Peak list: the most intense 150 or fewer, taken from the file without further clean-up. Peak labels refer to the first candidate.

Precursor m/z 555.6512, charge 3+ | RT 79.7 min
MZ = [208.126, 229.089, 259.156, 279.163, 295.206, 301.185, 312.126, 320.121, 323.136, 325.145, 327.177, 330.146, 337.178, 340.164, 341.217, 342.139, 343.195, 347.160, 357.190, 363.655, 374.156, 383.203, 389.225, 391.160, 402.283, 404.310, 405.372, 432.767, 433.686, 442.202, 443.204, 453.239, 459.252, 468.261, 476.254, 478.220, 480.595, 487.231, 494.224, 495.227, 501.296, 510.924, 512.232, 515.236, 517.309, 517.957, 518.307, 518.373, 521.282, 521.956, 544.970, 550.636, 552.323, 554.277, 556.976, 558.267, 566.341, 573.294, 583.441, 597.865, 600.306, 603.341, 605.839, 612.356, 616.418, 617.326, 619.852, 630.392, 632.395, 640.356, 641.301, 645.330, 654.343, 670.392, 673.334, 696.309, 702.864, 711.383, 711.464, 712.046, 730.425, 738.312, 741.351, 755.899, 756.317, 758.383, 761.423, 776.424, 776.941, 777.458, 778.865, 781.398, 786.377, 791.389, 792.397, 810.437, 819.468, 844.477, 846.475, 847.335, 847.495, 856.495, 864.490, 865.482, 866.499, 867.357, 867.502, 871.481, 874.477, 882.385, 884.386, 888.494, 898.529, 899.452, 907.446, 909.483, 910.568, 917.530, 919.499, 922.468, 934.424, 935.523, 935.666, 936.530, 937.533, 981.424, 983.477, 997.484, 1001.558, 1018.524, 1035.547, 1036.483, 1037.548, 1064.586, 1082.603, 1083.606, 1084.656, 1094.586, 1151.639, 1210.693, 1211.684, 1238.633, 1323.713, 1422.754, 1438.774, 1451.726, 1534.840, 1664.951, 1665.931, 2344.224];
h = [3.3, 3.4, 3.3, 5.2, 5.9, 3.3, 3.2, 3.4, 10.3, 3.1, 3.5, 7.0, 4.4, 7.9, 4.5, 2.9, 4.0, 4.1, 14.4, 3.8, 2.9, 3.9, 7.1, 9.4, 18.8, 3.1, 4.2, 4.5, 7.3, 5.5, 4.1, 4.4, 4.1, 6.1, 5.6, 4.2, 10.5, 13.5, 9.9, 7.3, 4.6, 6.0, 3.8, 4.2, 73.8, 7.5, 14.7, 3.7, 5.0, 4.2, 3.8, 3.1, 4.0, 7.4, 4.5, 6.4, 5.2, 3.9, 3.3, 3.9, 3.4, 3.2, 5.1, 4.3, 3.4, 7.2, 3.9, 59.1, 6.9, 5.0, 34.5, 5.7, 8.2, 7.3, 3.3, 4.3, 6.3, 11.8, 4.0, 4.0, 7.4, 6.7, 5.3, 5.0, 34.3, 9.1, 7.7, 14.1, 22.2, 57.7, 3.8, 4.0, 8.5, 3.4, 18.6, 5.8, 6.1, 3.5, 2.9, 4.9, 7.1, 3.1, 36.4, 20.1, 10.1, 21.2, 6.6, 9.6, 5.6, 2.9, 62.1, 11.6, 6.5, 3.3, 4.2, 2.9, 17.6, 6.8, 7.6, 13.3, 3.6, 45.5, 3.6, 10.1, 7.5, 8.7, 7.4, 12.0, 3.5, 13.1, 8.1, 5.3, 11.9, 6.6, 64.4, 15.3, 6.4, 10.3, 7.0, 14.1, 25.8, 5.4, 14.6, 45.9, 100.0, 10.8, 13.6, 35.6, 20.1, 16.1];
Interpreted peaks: -
Peptide: not identified
Observed mass: 1663.932 Da

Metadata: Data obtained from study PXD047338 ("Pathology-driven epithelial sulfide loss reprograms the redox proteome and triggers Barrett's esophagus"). The sample material stems from Homo sapiens. The study examines protein persulfidation and total proteome changes in esophageal epithelium across healthy squamous, reflux-exposed (GERD) and metaplastic (Barrett's esophagus) tissue from patients. Experimental models altering hydrogen sulfide levels are also used. The sample: material: esophageal biopsy. Proteolysis: trypsin. Acquired on timsTOF Pro 2.